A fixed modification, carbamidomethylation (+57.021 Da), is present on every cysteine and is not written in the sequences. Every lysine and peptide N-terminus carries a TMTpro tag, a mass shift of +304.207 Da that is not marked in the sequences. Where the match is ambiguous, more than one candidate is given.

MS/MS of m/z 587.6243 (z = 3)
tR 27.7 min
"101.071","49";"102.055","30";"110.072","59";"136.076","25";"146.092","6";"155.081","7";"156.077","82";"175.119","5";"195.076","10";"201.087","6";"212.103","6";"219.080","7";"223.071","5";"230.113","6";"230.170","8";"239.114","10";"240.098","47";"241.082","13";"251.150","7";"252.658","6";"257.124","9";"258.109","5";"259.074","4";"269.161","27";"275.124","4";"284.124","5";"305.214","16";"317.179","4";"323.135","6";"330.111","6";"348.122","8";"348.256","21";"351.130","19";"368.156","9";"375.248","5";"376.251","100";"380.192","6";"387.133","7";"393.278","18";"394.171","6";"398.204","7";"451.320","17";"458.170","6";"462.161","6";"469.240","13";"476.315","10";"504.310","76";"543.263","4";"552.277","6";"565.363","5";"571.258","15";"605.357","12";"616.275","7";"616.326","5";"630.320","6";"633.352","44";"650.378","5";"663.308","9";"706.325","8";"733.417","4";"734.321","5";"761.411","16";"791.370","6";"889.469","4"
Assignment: AQEQQQQM[Oxidation]AELH
Est. probability: 99%
Modified residues: oxidation on M8
Precursor mass error: +1.5 ppm
Bonds covered: 10 of 11
From protein: Ribosome-binding protein 1 (RRBP1, Q9P2E9)
Taxon: Homo sapiens
Peptide ends: one end was not made by the enzyme
Residues whose order the peaks leave open: none
Peak labels: 101.071 imm Q, 102.055 imm E, 110.072 imm H, 156.077 y1, 201.087 int AE, 219.080 int M[Oxidation]A, 230.113 int QE-CO, 240.098 int QE-H2O, 251.150 y2-H2O, 257.124 int QQ, 258.109 int QE, 269.161 y2, 305.214 whole tag, 330.111 int M[Oxidation]AE-H2O, 348.122 int M[Oxidation]AE, 348.256 a1, 376.251 b1, 380.192 y3-H2O, 398.204 y3, 469.240 y4, 476.315 a2, 504.310 b2, 552.277 y5-CH4SO, 605.357 a3, 616.275 y5, 616.326 b3-NH3, 633.352 b3, 733.417 a4, 761.411 b4, 889.469 b5

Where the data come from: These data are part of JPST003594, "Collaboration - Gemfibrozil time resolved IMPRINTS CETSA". Species sampled: Homo sapiens. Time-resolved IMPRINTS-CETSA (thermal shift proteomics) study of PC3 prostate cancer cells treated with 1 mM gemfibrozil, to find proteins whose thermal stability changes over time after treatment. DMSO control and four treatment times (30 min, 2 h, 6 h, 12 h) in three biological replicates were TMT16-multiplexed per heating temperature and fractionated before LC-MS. Protein cleavage by trypsin. Acquisition details: instrument Q Exactive, fragmentation HCD.